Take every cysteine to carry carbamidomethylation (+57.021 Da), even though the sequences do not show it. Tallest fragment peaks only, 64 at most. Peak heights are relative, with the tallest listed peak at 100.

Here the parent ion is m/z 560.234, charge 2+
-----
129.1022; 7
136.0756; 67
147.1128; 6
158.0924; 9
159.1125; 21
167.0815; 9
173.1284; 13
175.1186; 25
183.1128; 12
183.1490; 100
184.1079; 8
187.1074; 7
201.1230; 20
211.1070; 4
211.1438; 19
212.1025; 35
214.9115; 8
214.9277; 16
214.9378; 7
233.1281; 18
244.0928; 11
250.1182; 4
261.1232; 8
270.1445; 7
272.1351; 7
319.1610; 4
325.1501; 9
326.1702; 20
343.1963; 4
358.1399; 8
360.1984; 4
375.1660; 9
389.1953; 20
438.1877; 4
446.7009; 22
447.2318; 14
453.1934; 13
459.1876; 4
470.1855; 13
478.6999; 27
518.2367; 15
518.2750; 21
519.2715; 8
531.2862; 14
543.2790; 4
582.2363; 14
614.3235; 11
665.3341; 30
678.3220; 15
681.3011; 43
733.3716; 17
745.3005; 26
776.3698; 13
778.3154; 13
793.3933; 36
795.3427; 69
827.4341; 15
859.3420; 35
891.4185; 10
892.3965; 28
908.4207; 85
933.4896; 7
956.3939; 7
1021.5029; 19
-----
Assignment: YPNYEMM(+15.99)R
Estimated confidence: about even
Could also be: YPNYEM(+15.99)MR [about even]
The fragments leave the site open.
Observed mass: 1118.453 Da
Annotation (first sequence): immonium Y = 136.0756; y1-NH3 = 158.0924; y1 = 175.1186; a2 = 233.1281; b2 = 261.1232; b3-NH3 = 358.1399; b3 = 375.1660; y3-CH4SO = 389.1953; y7-CH4SO^2+ = 446.7009; y3 = 453.1934; y7-NH3^2+ = 470.1855; y7^2+ = 478.6999; y4-CH4SO = 518.2367; y4 = 582.2363; y5-CH4SO = 681.3011; y5 = 745.3005; y6-CH4SO = 795.3427; y6 = 859.3420; y7-CH4SO = 892.3965; y7 = 956.3939

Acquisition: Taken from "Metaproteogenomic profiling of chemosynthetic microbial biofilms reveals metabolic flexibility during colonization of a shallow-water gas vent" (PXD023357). Experimental condition: organism: microbial mat metagenome (Epsilon- and Gammaproteobacteria); material: filamentous microbial biofilm; setting: shallow-water marine gas vent, about 3 m depth; extract: total protein, Laemmli buffer and urea, in-gel trypsin digest; method: label-free nanoLC-MS/MS, C18, Q Exactive HF, data-dependent acquisition. Proteins were cut into peptides with trypsin.